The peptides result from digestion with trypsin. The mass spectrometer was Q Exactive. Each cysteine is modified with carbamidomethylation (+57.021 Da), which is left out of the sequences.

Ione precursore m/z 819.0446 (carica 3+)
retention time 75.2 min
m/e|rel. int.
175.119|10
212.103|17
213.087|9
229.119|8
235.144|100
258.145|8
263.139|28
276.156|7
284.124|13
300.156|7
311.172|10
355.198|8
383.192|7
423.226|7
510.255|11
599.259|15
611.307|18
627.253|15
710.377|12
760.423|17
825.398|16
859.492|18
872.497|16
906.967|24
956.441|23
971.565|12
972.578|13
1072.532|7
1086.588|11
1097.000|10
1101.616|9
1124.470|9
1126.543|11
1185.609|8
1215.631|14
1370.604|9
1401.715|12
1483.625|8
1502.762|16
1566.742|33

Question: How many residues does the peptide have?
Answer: 21 amino acid residues.

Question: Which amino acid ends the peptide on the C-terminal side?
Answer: Lysine, i.e. K.

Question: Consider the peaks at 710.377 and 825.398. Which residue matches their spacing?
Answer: The two peaks differ by 115.021; this matches aspartate (D), residue mass 115.027.

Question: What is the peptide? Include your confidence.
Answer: YVLDCTHPVEDGIMDVTSFEK [0.99]

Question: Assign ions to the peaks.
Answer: 229.119 = int. LD; 235.144 = a2; 258.145 = y2-H2O; 263.139 = b2; 276.156 = y2; 423.226 = y3; 510.255 = y4; 611.307 = y5; 710.377 = y6; 825.398 = y7; 956.441 = y8; 1097.000 = y19²⁺; 1126.543 = y10; 1370.604 = y12; 1566.742 = y14

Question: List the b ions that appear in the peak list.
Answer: b2.

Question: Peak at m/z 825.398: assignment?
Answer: At m/z 825.398 the ion is y7, which denotes the last 7 residues (DVTSFEK), charge 1+.

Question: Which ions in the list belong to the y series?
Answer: y2, y3, y4, y5, y6, y7, y8, y10, y12, y14 and y19.

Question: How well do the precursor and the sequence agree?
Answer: The error is +1.5 ppm, given a calculated m/z of 819.0434.